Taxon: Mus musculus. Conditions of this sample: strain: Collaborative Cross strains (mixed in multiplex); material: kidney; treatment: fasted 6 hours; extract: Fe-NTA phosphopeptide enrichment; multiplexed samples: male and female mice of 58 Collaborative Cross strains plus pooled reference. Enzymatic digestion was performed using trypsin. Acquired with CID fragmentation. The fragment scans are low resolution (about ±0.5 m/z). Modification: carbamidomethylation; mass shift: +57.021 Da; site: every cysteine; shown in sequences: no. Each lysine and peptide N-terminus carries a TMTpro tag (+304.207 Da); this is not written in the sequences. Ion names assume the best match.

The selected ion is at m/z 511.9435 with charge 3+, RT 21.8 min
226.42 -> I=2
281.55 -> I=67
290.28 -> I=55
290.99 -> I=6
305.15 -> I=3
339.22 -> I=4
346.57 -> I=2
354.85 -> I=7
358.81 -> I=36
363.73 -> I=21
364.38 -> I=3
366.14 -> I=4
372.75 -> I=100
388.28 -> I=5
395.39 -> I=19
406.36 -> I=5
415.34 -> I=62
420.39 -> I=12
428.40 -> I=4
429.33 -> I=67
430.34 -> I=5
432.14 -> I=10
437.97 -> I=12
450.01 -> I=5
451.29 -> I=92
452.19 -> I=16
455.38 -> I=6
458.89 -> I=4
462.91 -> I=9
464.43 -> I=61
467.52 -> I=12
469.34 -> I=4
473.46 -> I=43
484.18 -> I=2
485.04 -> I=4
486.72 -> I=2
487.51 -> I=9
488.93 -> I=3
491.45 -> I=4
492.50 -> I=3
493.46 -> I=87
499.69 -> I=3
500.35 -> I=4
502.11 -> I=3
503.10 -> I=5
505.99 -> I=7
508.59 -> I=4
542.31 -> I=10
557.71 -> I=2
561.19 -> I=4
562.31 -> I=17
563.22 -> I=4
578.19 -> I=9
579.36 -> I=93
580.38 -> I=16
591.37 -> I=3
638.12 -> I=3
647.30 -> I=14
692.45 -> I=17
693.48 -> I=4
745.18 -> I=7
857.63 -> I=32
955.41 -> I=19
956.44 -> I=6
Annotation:
mz,ion
290.28,y2++
372.75,b5-H3PO4++
395.39,y4++
429.33,b6-H3PO4++
451.29,y1
452.19,y1 13C
493.46,b7-H3PO4++
542.31,b7++
557.71,y7++
562.31,y2-NH3
563.22,y2-NH3 13C
578.19,b3
579.36,y2
580.38,y2 13C
647.30,b4-H3PO4
692.45,y3
693.48,y3 13C
955.41,b6
Proposed peptide: DSAS[Phospho]PIQK (95%); else DS[Phospho]ASPIQK (5%)
The fragments leave the site open.
Molecular formula: C51[13C]14H111N12[15N]4O23P | Calculated monoisotopic mass: 1532.8097 Da | Explained intensity: 55% | Bond coverage: 6 of 7 | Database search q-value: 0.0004 | Residues the ladder does not order: S2-A3